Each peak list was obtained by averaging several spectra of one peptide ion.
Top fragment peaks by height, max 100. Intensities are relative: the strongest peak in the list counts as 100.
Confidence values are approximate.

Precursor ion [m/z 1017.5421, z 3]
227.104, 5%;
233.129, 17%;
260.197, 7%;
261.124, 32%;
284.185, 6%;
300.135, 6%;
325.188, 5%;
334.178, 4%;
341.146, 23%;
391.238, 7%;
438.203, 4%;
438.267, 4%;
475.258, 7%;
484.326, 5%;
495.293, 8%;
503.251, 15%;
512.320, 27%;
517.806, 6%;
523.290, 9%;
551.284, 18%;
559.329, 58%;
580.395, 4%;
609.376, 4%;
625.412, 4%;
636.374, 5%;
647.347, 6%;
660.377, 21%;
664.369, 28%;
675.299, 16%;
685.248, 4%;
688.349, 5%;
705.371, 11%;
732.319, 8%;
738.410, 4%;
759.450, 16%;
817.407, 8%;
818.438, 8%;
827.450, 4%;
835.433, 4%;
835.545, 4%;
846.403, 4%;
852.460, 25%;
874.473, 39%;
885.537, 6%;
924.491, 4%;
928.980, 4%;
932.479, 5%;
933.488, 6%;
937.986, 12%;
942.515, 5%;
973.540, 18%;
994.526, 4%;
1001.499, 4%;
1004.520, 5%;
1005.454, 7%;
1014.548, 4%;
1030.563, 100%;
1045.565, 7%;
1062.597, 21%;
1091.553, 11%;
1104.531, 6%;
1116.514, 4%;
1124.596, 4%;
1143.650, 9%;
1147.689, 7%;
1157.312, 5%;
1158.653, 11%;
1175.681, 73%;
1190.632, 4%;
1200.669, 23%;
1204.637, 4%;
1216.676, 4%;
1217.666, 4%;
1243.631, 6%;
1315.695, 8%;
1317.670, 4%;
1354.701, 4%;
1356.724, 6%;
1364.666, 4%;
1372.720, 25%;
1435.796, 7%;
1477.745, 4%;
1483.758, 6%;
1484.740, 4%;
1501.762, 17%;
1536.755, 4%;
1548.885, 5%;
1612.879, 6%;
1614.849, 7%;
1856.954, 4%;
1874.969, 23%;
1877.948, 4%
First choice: GKLNVPEN[Deamidated]PIIPYIEGDGIGVDVTPAMLK
Estimated probability: 99%
Formula: C138H224N32O43S; Theoretical neutral mass: 3049.6046 Da; Bond coverage: 19 of 28
Interpreted peaks: 227.104 = int. PE; 233.129 = int. PY-CO; 260.197 = y2; 261.124 = int. PY; 300.135 = int. PAM; 391.238 = y3; 484.326 = a5; 495.293 = b5-NH3; 503.251 = int. PYIE; 512.320 = b5; 523.290 = b10-H2O 2+; 559.329 = y5; 609.376 = b6; 660.377 = y6; 675.299 = int. PYIEGD; 738.410 = b7; 759.450 = y7; 835.433 = b8-H2O; 874.473 = y8; 928.980 = y18-H2O 2+; 932.479 = b9-H2O; 933.488 = b9-H2O M+1; 937.986 = y18 2+; 973.540 = y9; 994.526 = y19 2+; 1030.563 = y10; 1045.565 = b10-H2O; 1143.650 = y11; 1158.653 = b11-H2O; 1200.669 = y12; 1315.695 = y13; 1354.701 = y14-H2O; 1372.720 = y14; 1483.758 = y15-H2O; 1484.740 = y15-NH3; 1501.762 = y15; 1614.849 = y16; 1856.954 = y18-H2O; 1874.969 = y18

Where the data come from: The sample was taken from Escherichia coli. Precursors were fragmented using HCD.